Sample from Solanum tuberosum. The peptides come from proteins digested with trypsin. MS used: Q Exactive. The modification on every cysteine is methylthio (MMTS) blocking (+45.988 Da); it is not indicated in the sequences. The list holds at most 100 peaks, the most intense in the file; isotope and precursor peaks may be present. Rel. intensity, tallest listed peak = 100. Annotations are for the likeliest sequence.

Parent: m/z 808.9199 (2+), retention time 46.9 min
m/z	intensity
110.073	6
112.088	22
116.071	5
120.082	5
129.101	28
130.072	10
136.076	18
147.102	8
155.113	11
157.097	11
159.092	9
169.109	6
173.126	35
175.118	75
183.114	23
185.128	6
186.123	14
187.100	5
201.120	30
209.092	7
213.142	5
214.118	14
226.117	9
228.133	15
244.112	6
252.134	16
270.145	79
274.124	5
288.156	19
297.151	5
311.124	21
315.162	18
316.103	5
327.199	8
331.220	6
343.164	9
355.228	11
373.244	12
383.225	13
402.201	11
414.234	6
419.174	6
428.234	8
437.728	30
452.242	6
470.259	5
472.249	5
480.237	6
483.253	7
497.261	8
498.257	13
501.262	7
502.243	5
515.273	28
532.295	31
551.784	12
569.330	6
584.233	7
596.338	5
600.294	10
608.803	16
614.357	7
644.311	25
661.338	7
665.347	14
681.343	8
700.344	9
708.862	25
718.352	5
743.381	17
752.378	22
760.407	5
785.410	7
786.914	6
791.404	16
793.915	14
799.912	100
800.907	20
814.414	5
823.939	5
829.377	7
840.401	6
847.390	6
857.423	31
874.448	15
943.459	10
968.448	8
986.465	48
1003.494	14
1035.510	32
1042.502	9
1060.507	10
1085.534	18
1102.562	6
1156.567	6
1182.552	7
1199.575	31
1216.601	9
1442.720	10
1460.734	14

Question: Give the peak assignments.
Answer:
175.118,y1
331.220,y2
532.295,y4
661.338,y5
760.407,y6
874.448,y7
437.728,y7++
1003.494,y8
502.243,y8++
1102.562,y9
551.784,y9++
1216.601,y10
608.803,y10++
665.347,y11++
708.862,y12++
752.378,y13++
201.120,b2
288.156,b3
515.273,b5
614.357,b6
743.381,b7
857.423,b8
1085.534,b10
1442.720,b13
428.234,y3-NH3
644.311,y5-NH3
986.465,y8-NH3
1199.575,y10-NH3
600.294,y10-NH3++
700.344,y12-NH3++
183.114,b2-H2O
270.145,b3-H2O
383.225,b4-H2O
498.257,b5-NH3
596.338,b6-H2O
840.401,b8-NH3
173.126,a2
799.912,precursor-H2O++
186.123,internal-NV-CO
214.118,internal-NV
228.133,internal-IN
327.199,internal-INV
343.164,internal-NVE
402.201,internal-SSIN
414.234,internal-SINV
112.088,R-NH3 immonium

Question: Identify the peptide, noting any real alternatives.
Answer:
1. LSSINVENVESNRR, 0.99